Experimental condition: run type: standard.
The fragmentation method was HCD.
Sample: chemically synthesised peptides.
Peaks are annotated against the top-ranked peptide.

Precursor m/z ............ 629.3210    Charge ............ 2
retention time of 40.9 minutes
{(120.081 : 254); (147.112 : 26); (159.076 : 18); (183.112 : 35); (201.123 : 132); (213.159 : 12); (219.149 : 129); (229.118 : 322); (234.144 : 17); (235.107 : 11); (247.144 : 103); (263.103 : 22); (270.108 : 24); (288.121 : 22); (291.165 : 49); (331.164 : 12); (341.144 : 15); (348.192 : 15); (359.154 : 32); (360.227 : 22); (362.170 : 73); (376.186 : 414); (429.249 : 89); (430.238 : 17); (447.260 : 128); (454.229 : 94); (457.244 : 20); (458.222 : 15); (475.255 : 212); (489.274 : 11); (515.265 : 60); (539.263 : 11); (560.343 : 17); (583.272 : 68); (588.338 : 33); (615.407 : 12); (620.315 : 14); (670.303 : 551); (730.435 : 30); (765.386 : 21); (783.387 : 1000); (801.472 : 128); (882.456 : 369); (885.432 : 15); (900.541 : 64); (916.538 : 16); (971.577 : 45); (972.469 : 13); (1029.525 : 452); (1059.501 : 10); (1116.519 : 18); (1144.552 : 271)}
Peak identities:
| m/z | ion |
|---|---|
| 120.081 | imm F |
| 147.112 | y1 |
| 201.123 | a2 |
| 213.159 | VI internal |
| 219.149 | FV-CO internal |
| 229.118 | b2 |
| 234.144 | y2 |
| 235.107 | DF-CO internal |
| 247.144 | FV internal |
| 263.103 | DF internal |
| 291.165 | y3 |
| 348.192 | a3 |
| 360.227 | FVI internal |
| 362.170 | DFV internal |
| 376.186 | b3 |
| 447.260 | a4 |
| 454.229 | y4 |
| 457.244 | b4-H2O |
| 475.255 | b4 |
| 515.265 | y9²⁺ |
| 560.343 | a5 |
| 583.272 | y5 |
| 588.338 | b5 |
| 620.315 | parent-H2O²⁺ |
| 670.303 | y6 |
| 783.387 | y7 |
| 882.456 | y8 |
| 1029.525 | y9 |
| 1144.552 | y10 |
Best match: IDFVISEYGSK
Probability correct: 99%
PTMs: none; Calculated monoisotopic mass: 1256.6289 Da; Explained intensity: 88%; Precursor neutral mass: 1256.627 Da